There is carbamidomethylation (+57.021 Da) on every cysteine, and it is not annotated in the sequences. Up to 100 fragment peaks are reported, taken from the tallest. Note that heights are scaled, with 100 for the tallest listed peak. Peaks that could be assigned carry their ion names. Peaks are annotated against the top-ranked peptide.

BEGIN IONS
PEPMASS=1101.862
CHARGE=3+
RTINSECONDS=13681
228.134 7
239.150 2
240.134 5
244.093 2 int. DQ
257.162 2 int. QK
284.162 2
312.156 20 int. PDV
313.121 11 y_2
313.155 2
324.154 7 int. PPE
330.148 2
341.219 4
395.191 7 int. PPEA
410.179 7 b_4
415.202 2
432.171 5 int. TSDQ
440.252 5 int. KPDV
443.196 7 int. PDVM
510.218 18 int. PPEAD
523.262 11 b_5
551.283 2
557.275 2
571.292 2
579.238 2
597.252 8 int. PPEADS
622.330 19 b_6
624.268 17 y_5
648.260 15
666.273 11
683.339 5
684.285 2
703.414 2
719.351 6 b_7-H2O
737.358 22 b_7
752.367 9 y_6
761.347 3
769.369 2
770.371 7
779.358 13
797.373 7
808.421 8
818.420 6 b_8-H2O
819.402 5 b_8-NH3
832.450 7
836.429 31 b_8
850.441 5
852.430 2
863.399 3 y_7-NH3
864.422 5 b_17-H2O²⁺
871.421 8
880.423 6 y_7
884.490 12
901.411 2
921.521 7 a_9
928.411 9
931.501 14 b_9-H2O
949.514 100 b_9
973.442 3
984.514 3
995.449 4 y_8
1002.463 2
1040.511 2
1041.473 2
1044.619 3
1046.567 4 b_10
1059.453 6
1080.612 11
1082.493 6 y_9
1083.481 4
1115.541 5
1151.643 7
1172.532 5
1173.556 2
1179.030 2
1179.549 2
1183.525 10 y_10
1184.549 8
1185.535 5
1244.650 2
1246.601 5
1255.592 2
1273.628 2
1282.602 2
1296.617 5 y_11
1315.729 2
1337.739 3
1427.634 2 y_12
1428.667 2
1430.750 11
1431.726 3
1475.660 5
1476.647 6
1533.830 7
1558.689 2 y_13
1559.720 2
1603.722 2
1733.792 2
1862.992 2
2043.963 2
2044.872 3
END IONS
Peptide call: HSNALVDVLPPEADSSIMMLTSDQKPDVMY
Assignment confidence: 99%
PTMs: none
Theoretical neutral mass: 3302.5509 Da
Explained intensity: 57%
Bonds covered: 17 of 29
Source protein: 26S proteasome regulatory subunit 6B (PSMC4, P43686)
Location: 135-164
Measured neutral mass: 3302.564 Da

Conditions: The sample analysed here came from Homo sapiens. The sample: material: colon mucosa biopsy (sigmoid); clinical group: ulcerative colitis (non-inflamed tissue); method: nanoLC C18, Q Exactive Plus, positive DDA, label-free. Fragment ions were generated by HCD.